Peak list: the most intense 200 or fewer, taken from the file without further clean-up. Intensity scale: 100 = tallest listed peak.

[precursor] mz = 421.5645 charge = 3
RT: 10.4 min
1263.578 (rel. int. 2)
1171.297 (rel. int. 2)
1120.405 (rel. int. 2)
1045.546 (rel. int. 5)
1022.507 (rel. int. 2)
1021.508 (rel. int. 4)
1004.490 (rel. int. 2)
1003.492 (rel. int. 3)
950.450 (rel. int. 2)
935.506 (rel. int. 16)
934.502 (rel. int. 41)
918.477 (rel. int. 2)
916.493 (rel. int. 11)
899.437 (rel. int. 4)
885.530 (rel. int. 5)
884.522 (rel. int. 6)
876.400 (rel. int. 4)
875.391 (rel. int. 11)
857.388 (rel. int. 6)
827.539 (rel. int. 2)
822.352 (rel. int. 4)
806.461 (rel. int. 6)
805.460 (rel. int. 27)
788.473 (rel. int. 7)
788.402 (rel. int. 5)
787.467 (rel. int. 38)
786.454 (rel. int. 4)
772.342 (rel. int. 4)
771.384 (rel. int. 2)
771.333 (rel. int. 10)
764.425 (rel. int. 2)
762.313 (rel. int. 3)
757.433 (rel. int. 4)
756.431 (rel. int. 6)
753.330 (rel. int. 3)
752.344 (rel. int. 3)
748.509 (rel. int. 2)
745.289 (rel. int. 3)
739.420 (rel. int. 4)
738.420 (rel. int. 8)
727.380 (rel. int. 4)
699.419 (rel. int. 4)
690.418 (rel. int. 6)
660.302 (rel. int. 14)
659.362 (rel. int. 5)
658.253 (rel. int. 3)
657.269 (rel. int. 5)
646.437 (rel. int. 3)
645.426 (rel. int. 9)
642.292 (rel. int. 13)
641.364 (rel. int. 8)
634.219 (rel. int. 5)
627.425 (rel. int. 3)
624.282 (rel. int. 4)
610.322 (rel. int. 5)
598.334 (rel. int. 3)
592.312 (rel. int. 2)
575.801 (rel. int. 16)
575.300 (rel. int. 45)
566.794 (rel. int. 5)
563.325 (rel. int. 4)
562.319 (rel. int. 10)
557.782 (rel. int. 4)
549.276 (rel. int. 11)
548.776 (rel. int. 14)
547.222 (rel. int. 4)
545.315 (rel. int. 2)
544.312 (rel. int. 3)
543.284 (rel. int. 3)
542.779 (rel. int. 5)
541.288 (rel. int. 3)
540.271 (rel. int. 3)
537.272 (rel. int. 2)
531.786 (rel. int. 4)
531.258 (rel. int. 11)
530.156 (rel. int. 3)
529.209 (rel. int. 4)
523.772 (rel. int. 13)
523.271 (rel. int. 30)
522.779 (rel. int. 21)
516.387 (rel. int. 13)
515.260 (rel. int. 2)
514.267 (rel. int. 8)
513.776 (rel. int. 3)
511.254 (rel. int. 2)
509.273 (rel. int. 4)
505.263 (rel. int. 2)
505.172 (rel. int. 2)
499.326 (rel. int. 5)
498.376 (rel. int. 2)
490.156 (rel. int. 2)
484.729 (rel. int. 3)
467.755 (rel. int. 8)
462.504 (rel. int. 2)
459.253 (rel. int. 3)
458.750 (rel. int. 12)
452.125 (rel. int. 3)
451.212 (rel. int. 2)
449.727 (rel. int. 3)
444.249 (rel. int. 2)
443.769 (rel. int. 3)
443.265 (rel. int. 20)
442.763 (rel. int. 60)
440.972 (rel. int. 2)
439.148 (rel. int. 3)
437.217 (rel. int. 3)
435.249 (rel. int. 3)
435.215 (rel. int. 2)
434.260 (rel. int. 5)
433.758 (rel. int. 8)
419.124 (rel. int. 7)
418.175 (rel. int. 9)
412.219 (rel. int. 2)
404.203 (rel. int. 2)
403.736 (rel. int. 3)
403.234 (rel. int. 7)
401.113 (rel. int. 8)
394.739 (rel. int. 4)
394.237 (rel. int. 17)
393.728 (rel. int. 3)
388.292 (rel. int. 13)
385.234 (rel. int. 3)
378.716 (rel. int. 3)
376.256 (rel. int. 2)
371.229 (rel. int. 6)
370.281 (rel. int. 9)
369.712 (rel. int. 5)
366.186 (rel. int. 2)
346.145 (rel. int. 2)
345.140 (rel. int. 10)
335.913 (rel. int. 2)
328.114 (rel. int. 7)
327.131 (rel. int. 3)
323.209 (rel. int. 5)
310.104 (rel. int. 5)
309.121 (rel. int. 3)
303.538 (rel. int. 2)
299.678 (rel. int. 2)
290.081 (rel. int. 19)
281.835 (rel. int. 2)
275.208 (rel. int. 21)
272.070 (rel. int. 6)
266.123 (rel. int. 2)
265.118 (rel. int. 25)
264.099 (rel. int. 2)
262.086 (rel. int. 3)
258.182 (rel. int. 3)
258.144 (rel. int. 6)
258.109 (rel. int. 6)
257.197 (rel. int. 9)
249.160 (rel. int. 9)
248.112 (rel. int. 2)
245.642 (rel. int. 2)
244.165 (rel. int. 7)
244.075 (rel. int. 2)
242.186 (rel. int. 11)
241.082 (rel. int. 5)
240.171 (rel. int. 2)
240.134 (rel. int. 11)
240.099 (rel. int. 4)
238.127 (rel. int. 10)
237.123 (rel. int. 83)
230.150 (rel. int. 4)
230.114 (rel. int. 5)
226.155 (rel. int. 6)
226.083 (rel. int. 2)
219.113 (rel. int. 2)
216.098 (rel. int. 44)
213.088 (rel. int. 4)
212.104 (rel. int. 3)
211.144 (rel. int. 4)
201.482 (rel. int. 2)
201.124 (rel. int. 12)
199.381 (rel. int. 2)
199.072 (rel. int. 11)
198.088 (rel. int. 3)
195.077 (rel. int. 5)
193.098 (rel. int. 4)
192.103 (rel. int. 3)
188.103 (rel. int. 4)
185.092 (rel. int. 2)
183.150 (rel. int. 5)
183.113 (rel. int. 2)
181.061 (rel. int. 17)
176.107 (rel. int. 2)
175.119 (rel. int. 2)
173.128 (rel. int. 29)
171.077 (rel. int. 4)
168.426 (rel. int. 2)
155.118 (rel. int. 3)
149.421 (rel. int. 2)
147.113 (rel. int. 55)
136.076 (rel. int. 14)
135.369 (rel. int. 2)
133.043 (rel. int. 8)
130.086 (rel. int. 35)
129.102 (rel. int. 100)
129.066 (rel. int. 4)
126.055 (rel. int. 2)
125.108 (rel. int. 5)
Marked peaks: 147.113 = y1 +K, 275.208 = y2 +K, 388.292 = y3 +L, 516.387 = y4 +K, 645.426 = y5 +E, 805.460 = y6 +C[Carbamidomethyl], 403.234 = y6^2, 934.502 = y7 +E, 467.755 = y7^2, 531.786 = y8^2 +Q, 575.300 = y9^2 +S, 201.124 = b2 +LS, 875.391 = b7, 129.102 = y1-H2O, 130.086 = y1-NH3, 257.197 = y2-H2O, 258.182 = y2-NH3, 370.281 = y3-H2O, 498.376 = y4-H2O, 916.493 = y7-H2O, 458.750 = y7-H2O^2, 522.779 = y8-H2O^2, 523.271 = y8-NH3^2, 183.113 = b2-H2O, 857.388 = b7-H2O, 173.128 = a2, 327.131 = internal SQE-H2O, 345.140 = internal SQE, 371.229 = internal EKL, 401.113 = internal EC[Carbamidomethyl]E-H2O, 418.175 = internal C[Carbamidomethyl]EK, 419.124 = internal EC[Carbamidomethyl]E, 499.326 = internal EKLK, 505.172 = internal SQEC[Carbamidomethyl], 531.258 = internal C[Carbamidomethyl]EKL, 133.043 = immonium C(cam), 346.145 = internal SQE iso1, 403.736 = y6^2 iso1, 459.253 = y7-H2O^2 iso1, 523.772 = y8-NH3^2 iso1, 575.801 = y9^2 iso1, 806.461 = y6 iso1, 876.400 = b7 iso1, 935.506 = y7 iso1
Top hit: LSQEC[Carbamidomethyl]EKLKK, 99%
Modifications: carbamidomethylation on C5 | Monoisotopic mass: 1261.6700 Da | Precursor error: +1.3 ppm | Explained intensity: 42% | Cleavages seen: 9 of 9 | Protein: Heat shock 70 kDa protein 4 (HSPA4, P34932) | Precursor neutral mass: 1261.672 Da
Probable co-eluting peptide: TYIPPKGETKK, 3+, precursor 421.24. Ions: 265.118 = b2, 376.256 = y3, 562.319 = y5, 690.418 = y6, 787.467 = y7, 884.522 = y8

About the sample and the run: The sample was sourced from Homo sapiens. Sample details: clinical group: histologically normal; time: fetal; material: ovary; extract: basic reversed-phase peptide fractionation; method: basic reversed-phase fractionation, LTQ Orbitrap Elite; fraction: 24. Digest: trypsin. Frag. method: HCD.